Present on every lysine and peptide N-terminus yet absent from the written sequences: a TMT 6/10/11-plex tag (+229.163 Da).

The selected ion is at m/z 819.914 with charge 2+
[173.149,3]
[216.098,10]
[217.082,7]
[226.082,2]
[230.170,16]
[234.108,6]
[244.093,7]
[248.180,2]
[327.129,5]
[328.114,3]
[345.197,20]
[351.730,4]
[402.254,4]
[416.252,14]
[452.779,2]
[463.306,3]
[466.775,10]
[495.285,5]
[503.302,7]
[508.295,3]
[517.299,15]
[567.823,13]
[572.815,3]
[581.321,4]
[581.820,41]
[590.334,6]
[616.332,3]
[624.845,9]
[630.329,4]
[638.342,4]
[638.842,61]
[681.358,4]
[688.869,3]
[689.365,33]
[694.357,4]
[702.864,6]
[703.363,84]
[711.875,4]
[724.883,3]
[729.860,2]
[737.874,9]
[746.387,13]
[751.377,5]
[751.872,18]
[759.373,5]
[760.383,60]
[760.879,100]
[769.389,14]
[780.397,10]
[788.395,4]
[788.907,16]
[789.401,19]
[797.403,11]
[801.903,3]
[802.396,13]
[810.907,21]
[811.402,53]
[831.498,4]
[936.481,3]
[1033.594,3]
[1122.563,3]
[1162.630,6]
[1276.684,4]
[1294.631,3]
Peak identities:
234.108  y(2) +NT
1294.631  y(9)
345.197  b(1) +D
831.498  b(3) +KE
1033.594  b(5) +TT
517.299  b(5) 2+
1162.630  b(6) +E
581.820  b(6) 2+
1276.684  b(7) +N
638.842  b(7) 2+
703.363  b(8) 2+ +E
760.383  b(9) 2+ +N
216.098  y(2)-H2O
217.082  y(2)-NH3
508.295  b(5)-H2O 2+
572.815  b(6)-H2O 2+
630.329  b(7)-NH3 2+
694.357  b(8)-H2O 2+
751.377  b(9)-H2O 2+
751.872  b(9)-NH3 2+
810.907  precursor-H2O 2+
811.402  precursor-NH3 2+
226.082  int(EN-H2O)
244.093  int(EN)
230.170  intact tag
760.879  b(9) 2+ 13C
Putative peptide: DKETTENENT
Chance of being right: 99%
Next best: none in contention
Mods: only the fixed ones | Formula: C61[13C]8H113N15[15N]2O28 | Intensity explained: 67% | Cleavages seen: 7 of 9 | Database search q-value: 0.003 | Protein: Secretogranin-1 (CHGB, P05060) | Protein's organism: Homo sapiens | Order taken from the database: K2-E3

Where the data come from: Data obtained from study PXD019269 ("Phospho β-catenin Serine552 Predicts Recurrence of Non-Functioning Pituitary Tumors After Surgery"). Material from Homo sapiens was analysed. Experimental condition: material: pituitary tumour tissue; clinical group: non-functioning pituitary tumour; extract: TiO2 phosphopeptide enrichment; tmt channels: non-invasive/non-recurrent (126), invasive (127, 129), recurrent (130); fraction: bRPLC fraction 10. The protease used was trypsin. Peptides were fragmented with HCD and the spectra were recorded on LTQ Orbitrap.